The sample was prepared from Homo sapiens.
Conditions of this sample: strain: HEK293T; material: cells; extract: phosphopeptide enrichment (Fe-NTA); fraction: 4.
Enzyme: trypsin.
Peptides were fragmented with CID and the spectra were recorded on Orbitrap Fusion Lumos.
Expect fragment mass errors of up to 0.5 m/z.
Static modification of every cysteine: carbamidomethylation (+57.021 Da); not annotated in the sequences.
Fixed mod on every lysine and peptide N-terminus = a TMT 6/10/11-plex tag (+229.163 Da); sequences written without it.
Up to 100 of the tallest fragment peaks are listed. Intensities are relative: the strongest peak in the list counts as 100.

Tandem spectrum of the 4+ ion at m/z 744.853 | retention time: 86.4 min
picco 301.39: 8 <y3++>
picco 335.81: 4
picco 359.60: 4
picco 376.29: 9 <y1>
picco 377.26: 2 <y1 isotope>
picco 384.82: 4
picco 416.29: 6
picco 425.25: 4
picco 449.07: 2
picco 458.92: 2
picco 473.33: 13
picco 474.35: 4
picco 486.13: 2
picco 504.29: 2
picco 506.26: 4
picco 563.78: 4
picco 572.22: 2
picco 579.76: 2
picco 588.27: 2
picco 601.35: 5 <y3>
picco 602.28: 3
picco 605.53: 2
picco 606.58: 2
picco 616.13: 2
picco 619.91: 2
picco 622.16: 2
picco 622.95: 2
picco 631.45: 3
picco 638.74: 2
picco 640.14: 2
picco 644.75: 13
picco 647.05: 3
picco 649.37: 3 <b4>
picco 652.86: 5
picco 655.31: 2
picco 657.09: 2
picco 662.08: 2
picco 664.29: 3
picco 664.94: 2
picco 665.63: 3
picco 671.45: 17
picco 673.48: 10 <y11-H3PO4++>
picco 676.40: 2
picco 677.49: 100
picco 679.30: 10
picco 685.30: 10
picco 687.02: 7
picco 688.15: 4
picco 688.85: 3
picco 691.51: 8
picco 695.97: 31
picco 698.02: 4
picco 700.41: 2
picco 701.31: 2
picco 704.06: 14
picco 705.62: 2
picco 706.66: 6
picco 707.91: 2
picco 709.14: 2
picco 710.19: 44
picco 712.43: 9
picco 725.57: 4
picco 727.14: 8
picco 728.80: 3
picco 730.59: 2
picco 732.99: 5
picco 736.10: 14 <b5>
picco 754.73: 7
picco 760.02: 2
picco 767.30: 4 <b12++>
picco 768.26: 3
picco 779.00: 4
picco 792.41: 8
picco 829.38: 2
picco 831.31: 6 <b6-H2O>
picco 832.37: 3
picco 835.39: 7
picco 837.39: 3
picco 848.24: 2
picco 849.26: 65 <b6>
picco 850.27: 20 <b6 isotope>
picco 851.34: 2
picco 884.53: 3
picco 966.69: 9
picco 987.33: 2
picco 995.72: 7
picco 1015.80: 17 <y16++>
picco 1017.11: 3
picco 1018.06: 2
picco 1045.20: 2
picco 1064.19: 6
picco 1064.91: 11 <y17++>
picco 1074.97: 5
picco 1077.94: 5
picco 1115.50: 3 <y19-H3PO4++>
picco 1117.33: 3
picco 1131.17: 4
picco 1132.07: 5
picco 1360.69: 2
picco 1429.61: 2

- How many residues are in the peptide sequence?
  23 residues.

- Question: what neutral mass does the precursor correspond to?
  2975.383 Da, i.e. (m/z − 1.00728) × 4.

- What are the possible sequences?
  QAGYSLPPS(ph)PLISTEDGGES(ph)PQK 0.90

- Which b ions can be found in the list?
  b4, b5, b6 and b12.

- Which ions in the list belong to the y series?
  y1, y3, y16 and y17.